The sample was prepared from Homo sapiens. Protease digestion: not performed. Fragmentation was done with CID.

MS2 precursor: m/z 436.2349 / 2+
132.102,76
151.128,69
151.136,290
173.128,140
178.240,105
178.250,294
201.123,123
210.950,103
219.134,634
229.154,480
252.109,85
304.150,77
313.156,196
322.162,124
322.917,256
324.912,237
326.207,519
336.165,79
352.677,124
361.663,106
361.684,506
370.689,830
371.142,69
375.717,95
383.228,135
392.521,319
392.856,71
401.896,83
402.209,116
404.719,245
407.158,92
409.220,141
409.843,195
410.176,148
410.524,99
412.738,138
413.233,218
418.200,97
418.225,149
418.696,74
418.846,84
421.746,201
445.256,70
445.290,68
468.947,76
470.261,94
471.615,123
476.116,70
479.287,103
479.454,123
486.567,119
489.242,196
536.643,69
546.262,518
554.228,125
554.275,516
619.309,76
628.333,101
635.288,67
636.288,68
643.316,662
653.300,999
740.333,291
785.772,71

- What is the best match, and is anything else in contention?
  #1 SRGTSGPPL (confidence 99%)

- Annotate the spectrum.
  132.102: y1, 229.154: y2, 313.156: b7-H2O 2+, 322.162: b7 2+, 326.207: y3, 361.684: b8-H2O 2+, 370.689: b8 2+, 383.228: y4, 402.209: b4, 470.261: y5, 489.242: b5, 546.262: b6, 628.333: y7, 643.316: b7